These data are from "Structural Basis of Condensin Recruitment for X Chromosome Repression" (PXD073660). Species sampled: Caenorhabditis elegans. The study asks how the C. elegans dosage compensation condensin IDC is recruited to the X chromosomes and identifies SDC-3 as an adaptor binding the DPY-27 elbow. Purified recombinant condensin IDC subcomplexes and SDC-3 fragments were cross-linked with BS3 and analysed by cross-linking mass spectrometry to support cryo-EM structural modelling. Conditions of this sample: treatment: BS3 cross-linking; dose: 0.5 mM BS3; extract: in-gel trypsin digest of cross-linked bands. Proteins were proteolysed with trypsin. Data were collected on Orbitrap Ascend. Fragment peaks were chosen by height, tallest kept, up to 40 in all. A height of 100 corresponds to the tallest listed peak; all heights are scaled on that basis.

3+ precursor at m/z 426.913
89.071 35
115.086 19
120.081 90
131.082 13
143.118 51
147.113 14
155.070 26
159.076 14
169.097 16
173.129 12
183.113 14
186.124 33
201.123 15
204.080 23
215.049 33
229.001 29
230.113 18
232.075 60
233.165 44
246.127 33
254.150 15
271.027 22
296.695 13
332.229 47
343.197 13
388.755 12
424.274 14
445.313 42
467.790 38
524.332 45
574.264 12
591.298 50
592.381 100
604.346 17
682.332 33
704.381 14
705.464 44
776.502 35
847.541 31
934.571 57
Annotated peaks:
147.113 → y1 +K
332.229 → y2 +K[Carbamidomethyl]
445.313 → y3 +I
592.381 → y4 +F
296.695 → y4^2
705.464 → y5 +L
776.502 → y6 +A
388.755 → y6^2
847.541 → y7 +A
424.274 → y7^2
934.571 → y8 +S
467.790 → y8^2
524.332 → y9^2 +I
604.346 → y10^2 +C[Carbamidomethyl]
232.075 → b2 +AC[Carbamidomethyl]
574.264 → b6
204.080 → a2
131.082 → int SA-CO
159.076 → int SA
173.129 → int IS-CO
183.113 → int IS-H2O
201.123 → int IS
230.113 → int SAA
343.197 → int ISAA
120.081 → F immonium
Candidate peptides:
* AC[Carbamidomethyl]ISAALFIK[Carbamidomethyl]K (moderate)
* AC[Carbamidomethyl]ISAALFIKK[Carbamidomethyl] (very weak)
The peaks do not settle the modification site.
Protein: Condensin complex subunit capg-1 (capg-1, G5EFJ4) | Residues: 74-84 | Protein's organism: Caenorhabditis elegans | Measured neutral mass: 1277.717 Da